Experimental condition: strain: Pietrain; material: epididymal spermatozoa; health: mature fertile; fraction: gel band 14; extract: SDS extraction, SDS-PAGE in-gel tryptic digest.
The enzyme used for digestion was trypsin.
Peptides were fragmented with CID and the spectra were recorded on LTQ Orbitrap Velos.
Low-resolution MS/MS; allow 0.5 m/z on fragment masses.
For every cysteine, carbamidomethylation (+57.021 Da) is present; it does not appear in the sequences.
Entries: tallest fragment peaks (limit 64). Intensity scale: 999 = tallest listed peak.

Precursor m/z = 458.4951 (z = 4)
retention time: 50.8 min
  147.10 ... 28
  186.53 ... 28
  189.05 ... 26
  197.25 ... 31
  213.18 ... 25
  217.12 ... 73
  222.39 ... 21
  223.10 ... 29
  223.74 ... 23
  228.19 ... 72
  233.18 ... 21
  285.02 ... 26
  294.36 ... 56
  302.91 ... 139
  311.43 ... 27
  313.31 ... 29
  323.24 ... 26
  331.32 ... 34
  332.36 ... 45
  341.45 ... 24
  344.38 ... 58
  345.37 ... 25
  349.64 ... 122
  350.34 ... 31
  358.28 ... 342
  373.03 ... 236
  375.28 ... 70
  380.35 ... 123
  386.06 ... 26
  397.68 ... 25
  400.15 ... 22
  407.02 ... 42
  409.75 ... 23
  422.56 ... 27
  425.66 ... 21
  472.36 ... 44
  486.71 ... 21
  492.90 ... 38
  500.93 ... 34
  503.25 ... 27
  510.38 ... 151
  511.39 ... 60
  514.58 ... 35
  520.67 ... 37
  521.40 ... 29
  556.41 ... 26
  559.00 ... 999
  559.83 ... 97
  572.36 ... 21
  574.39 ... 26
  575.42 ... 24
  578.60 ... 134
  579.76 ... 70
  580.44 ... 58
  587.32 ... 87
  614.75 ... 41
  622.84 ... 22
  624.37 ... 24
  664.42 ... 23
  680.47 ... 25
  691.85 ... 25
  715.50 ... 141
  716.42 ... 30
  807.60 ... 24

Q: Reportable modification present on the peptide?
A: None to report.

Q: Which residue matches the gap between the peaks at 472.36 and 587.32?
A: Taking the difference yields 114.96, in agreement with aspartate (D), residue mass 115.03.

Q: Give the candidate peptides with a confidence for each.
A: ARFPDQPFIALEDRR
Certainty: 99%

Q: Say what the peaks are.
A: 228.19 (b2), 313.31 (y2-H2O), 331.32 (y2), 358.28 (b6++ or b3-NH3), 373.03 (y9+++), 375.28 (b3), 380.35 (y6++), 472.36 (b4), 510.38 (y8++), 559.00 (y9++), 572.36 (b10++), 587.32 (b5), 680.47 (y11++), 715.50 (b6), 716.42 (b6 isotope)

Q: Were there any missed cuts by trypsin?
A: 2, after R2 and R14.

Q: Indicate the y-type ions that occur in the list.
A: y2, y6, y8, y9 and y11.

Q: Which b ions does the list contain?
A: b2, b3, b4, b5, b6 and b10.

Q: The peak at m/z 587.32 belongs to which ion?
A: m/z 587.32 is due to b5, that is, the first 5 residues (ARFPD), charge 1+.